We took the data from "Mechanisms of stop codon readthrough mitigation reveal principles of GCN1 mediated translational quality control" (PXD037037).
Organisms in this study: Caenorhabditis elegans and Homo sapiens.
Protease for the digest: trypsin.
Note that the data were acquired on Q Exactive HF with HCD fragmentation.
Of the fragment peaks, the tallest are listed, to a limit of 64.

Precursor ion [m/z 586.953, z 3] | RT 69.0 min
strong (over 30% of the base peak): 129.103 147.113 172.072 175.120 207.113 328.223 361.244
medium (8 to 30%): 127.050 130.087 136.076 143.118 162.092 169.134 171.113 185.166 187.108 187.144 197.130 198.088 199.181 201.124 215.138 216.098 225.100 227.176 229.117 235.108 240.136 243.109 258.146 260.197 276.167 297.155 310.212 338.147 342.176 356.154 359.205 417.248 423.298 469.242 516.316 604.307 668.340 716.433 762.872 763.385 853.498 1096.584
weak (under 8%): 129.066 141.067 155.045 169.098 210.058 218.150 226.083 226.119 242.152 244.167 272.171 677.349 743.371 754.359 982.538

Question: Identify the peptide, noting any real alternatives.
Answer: SFGNEQNEHSIVLER
Certainty: very strong, 99%

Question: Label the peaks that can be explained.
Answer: 175.120 y1 | 207.113 a2 | 235.108 b2 | 417.248 y3 | 516.316 y4 | 604.307 y10-NH3++ | 668.340 y11-H2O++ | 677.349 y11++ | 716.433 y6 | 754.359 y13-NH3++ | 762.872 y13++ | 853.498 y7 | 982.538 y8 | 1096.584 y9

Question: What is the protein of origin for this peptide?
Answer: F-box domain-containing protein (CELE_T28B11.1, Q22842, Caenorhabditis elegans), residues 440 to 454.

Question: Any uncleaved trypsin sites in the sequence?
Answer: No, none.

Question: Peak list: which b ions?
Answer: b2.